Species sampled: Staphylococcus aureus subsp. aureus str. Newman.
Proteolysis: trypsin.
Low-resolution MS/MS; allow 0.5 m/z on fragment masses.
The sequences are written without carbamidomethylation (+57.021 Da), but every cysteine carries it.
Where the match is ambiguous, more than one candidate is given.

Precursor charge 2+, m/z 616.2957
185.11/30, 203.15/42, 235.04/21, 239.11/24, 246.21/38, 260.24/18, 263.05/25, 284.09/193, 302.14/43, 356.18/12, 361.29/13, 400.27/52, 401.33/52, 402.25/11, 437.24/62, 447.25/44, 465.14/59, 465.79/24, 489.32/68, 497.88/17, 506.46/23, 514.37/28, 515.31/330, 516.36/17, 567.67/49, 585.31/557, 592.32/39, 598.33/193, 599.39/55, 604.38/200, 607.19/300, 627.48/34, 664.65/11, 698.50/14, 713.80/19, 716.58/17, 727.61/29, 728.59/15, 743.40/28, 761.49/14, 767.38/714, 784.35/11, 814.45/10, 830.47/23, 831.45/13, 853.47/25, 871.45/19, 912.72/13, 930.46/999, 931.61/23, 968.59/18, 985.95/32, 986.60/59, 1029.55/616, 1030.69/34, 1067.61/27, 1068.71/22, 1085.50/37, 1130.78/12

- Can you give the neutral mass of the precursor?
  The calculation (m/z − 1.00728) × 2 returns 1230.577 Da.

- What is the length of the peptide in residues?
  10 residues.

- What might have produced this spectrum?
  1. TTVYYDQDVK (99%)

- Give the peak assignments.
  - 930.46: y7
- 767.38: y6
- 1029.55: y8
- 515.31: y8^2
- 607.19: prec-H2O^2
- 604.38: y5
- 284.09: b3-H2O
- 489.32: y4
- 437.24: a4
- 465.14: b4
- 986.60: b8
- 447.25: b4-H2O
- 302.14: b3
- 203.15: b2
- 246.21: y2
- 1085.50: b9
- 1030.69: y8 isotope
- 185.11: b2-H2O
- 743.40: b6
- 1067.61: b9-H2O
- 853.47: b7-H2O
- 465.79: y7^2
- 931.61: y7 isotope
- 1068.71: b9-H2O isotope
- 871.45: b7
- 361.29: y3

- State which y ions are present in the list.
  y2, y3, y4, y5, y6, y7 and y8.